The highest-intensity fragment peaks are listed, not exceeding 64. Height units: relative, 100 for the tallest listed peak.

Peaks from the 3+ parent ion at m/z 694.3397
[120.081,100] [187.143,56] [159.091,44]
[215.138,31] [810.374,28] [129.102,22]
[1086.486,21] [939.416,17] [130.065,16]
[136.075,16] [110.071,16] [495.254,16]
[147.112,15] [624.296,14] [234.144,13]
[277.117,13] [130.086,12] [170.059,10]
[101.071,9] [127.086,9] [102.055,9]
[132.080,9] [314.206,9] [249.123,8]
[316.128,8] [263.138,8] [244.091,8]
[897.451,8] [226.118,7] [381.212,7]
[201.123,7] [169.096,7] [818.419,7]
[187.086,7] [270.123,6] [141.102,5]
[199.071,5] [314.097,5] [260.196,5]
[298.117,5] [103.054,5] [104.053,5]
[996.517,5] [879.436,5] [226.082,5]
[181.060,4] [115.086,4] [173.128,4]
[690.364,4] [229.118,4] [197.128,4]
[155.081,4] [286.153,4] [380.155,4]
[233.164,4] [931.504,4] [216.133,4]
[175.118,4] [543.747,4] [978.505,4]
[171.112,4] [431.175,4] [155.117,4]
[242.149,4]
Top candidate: TIVWNGPAGVFEWENFSK
Confidence: 99%
Formula: C99H137N23O27
Matched intensity: 72%
Cleavages seen: 10 of 17
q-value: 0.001
Protein: Phosphoglycerate kinase (bma-pgk-1, A0A0H5S3P5)
Location: 331-348
Labelled peaks: {"y1": 147.112, "y2": 234.144, "y3": 381.212, "y4": 495.254, "y5": 624.296, "y6": 810.374, "y7": 939.416, "y8": 1086.486, "y8(2+)": 543.747, "b2": 215.138, "b3": 314.206, "y1-H2O": 129.102, "y1-NH3": 130.086, "y2-H2O": 216.133, "b2-H2O": 197.128, "b9-NH3": 879.436, "b10-NH3": 978.505, "a2": 187.143, "internal GP-CO": 127.086, "internal PA-CO": 141.102, "internal GP": 155.081, "internal PA": 169.096, "internal EN-H2O": 226.082, "internal GPA": 226.118, "internal EN": 244.091, "internal FE-CO": 249.123, "internal FE": 277.117, "internal VW": 286.153, "internal EW-H2O": 298.117, "internal EW": 316.128, "E immonium": 102.055, "F immonium": 120.081, "W immonium": 159.091}

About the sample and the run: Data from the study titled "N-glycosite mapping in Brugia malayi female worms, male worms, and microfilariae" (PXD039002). Material from Brugia malayi was analysed. Sample details: material: microfilariae; time: microfilariae; treatment: PNGase F deglycosylation in 18O water; extract: total tryptic peptides (no enrichment). Digestion was done with trypsin. The instrument was Q Exactive, and the fragmentation method was HCD.